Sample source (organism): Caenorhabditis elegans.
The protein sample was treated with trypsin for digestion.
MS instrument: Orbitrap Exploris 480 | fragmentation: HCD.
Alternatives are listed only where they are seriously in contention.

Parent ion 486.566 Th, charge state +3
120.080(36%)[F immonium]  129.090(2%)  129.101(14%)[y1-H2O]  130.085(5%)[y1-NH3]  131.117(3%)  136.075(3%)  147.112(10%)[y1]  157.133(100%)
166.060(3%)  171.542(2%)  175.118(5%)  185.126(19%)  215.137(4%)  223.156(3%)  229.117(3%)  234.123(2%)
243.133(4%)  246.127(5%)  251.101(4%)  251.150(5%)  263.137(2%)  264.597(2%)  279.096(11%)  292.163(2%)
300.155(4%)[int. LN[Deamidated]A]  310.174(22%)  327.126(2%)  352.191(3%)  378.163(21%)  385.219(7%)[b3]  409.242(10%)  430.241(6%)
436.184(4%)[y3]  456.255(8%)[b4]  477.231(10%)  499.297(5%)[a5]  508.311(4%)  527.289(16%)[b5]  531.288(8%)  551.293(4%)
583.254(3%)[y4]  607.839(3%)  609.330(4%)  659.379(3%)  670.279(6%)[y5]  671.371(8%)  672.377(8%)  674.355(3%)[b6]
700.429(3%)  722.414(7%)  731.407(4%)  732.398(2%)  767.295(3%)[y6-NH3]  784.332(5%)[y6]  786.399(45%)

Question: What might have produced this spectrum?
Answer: RLN[Deamidated]AAFNSFC[Carbamidomethyl]EK
How sure: 98%
Alternatives: nothing close

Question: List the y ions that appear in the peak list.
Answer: y1, y3, y4, y5 and y6.

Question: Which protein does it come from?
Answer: FACT complex subunit spt-16 (spt-16, Q9N5R9), residues 775 to 786.